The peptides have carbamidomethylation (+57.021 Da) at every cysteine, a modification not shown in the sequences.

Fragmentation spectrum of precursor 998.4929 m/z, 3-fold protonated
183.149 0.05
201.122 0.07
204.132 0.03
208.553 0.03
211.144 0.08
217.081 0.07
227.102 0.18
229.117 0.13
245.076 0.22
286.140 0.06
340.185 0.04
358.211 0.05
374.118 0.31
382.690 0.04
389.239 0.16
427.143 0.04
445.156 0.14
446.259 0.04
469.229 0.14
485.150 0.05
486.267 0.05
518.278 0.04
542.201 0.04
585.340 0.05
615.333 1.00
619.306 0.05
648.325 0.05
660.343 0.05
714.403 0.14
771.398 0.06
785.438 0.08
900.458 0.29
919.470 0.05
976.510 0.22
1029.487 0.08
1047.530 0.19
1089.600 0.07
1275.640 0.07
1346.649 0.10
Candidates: {"DEEAPIFQVADYGLVADLFDAVPELEK": 0.99}
Mods: none
Formula: C137H205N29O46
Error: -0.8 ppm
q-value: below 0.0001
Source protein: Electron transfer flavoprotein subunit alpha (etfA, Q9HZP7)
Taxon: Pseudomonas aeruginosa
Neutral mass: 2992.457 Da
Residues whose order the peaks leave open: D1-E2, I6-V9, A10-A16, D17-L18, L25-K27
Matched peaks: 615.333 [y_5] | 374.118 [b_3] | 900.458 [y_8] | 245.076 [b_2] | 1047.530 [y_9] | 227.102 [int PE] | 389.239 [y_3] | 469.229 [int PELE] | 714.403 [y_6] | 445.156 [b_4] | 229.117 [int DL] | 1029.487 [b_9] | 785.438 [y_7] | 211.144 [int PI] | 201.122 [int DL-CO] | 1275.640 [y_11] | 217.081 [a_2] | 286.140 [int VAD] | 771.398 [y_14-NH3++] | 358.211 [int PIF] | 486.267 [int PIFQ] | 585.340 [int PIFQV] | 183.149 [int PI-CO] | 542.201 [b_5] | 518.278 [y_4] | 340.185 [int PEL] | 427.143 [b_4-H2O]

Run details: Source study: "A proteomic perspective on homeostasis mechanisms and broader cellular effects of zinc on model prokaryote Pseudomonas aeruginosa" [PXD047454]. The sample analysed here came from Pseudomonas aeruginosa PAO1. Cell pellets lysed in HEPES/SDS, benzonase, DTT/iodoacetamide, magnetic bead (SP3-like) clean-up, trypsin digestion; C18 nanoLC 240-min gradient on Q Exactive, DDA top10 and DIA 24 m/z windows. Cleaved with trypsin. Instrument of acquisition: Q Exactive.